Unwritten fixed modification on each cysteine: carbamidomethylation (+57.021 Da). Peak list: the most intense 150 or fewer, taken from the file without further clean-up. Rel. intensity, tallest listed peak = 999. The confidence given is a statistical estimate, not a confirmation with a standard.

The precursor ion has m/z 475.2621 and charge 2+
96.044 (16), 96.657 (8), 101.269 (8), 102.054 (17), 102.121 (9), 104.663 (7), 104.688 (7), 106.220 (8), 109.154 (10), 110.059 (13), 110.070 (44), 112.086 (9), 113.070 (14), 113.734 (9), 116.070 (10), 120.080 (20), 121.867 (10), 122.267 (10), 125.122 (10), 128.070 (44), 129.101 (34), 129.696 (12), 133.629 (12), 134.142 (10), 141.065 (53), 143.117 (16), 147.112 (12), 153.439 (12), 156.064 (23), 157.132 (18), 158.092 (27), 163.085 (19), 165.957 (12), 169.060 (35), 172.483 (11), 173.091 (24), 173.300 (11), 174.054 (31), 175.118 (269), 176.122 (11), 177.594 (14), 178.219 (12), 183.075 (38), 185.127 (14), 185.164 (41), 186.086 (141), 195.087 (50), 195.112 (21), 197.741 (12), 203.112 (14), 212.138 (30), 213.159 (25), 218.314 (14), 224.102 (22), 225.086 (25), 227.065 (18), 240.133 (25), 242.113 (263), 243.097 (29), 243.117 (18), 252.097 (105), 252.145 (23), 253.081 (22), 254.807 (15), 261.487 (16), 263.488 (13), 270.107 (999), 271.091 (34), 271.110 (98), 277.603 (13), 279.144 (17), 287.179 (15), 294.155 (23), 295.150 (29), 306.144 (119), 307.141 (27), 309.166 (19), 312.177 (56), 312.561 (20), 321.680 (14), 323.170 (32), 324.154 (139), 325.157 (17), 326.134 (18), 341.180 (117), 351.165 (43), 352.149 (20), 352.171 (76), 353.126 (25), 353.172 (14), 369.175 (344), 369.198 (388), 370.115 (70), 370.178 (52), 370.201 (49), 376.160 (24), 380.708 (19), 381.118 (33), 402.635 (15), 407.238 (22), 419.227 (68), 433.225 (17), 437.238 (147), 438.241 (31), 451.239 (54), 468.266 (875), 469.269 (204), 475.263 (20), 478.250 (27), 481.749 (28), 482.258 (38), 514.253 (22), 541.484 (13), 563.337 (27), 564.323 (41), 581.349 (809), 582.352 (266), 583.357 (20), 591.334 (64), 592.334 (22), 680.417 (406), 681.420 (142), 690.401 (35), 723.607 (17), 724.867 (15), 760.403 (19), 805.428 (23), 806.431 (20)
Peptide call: [Delta:H(2)C(2)]-ENVIVGHR
Confidence: 0.85
Modified residues: an acetaldehyde adduct on the N-terminus; Precursor error: -4.7 ppm; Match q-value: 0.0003; Protein: DNA-directed RNA polymerase subunit beta' (rpoC, A5FIJ4); Protein's organism: Flavobacterium johnsoniae; Measured neutral mass: 948.510 Da
Fragment matches: 175.118 [y1+] | 312.177 [y2+] | 369.198 [y3+] | 468.266 [y4+] | 581.349 [y5+] | 680.417 [y6+] | 156.064 [b1+] | 270.107 [b2+] | 369.175 [b3+] | 482.258 [b4+] | 158.092 [y1-NH3+] | 295.150 [y2-NH3+] | 352.171 [y3-NH3+] | 451.239 [y4-NH3+] | 564.323 [y5-NH3+] | 252.097 [b2-H2O+] | 253.081 [b2-NH3+] | 351.165 [b3-H2O+] | 352.149 [b3-NH3+] | 128.070 [a1+] | 242.113 [a2+] | 341.180 [a3+] | 475.263 [precursor++] | 185.164 [int. VI-CO] | 195.087 [int. GH] | 213.159 [int. VI] | 294.155 [int. VGH] | 407.238 [int. IVGH] | 102.054 [immonium E] | 110.070 [immonium H] | 112.086 [immonium R-NH3] | 176.122 [y1+ isotope] | 243.117 [a2+ isotope] | 271.110 [b2+ isotope] | 353.172 [y3-NH3+ isotope] | 370.178 [b3+ isotope] | 370.201 [y3+ isotope] | 469.269 [y4+ isotope] | 582.352 [y5+ isotope] | 583.357 [y5+ 2nd isotope] | 681.420 [y6+ isotope]

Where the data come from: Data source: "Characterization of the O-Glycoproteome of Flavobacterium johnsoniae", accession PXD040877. The sample comes from Flavobacterium johnsoniae UW101. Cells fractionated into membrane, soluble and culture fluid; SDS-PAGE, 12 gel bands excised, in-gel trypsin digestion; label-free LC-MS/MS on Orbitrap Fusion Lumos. Conditions of this sample: strain: UW101; material: soluble fraction; extract: SDS-PAGE gel bands, trypsin digest. The proteins had been digested by trypsin. Run on Orbitrap Fusion Lumos.